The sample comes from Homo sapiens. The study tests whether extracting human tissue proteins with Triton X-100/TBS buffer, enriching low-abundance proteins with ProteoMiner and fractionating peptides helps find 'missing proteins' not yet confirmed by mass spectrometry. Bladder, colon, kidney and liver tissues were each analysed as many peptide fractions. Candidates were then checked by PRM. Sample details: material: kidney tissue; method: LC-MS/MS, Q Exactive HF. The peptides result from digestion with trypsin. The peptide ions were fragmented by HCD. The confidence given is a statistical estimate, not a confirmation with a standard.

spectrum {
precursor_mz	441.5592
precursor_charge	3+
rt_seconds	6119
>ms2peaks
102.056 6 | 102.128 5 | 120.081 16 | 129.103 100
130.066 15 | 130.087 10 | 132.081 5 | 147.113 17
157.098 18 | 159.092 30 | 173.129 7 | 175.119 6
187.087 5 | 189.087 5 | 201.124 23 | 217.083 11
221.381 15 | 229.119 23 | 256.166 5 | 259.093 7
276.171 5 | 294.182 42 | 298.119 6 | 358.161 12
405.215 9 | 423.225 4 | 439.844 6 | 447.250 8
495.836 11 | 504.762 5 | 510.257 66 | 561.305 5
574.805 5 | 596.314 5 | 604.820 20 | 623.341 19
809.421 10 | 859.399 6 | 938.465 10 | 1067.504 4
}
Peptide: GVVEEWLSEFK
Reliability: 99%
Other possibilities: none in contention
PTMs: none
Calculated monoisotopic mass: 1321.6554 Da
Matched intensity: 78%
Observed mass: 1321.656 Da
Fragment annotation: 102.056 E immonium | 120.081 F immonium | 129.103 a2 | 130.087 y1-NH3 | 147.113 y1 | 157.098 b2 | 159.092 W immonium | 173.129 int. LS-CO | 189.087 int. SE-CO | 201.124 int. LS | 217.083 int. SE | 229.119 int. VE | 256.166 b3 | 259.093 int. EE | 276.171 y2-H2O | 294.182 y2 | 358.161 int. VEE | 405.215 y6^2+ | 423.225 y3 | 510.257 y4 | 623.341 y5 | 809.421 y6 | 938.465 y7 | 1067.504 y8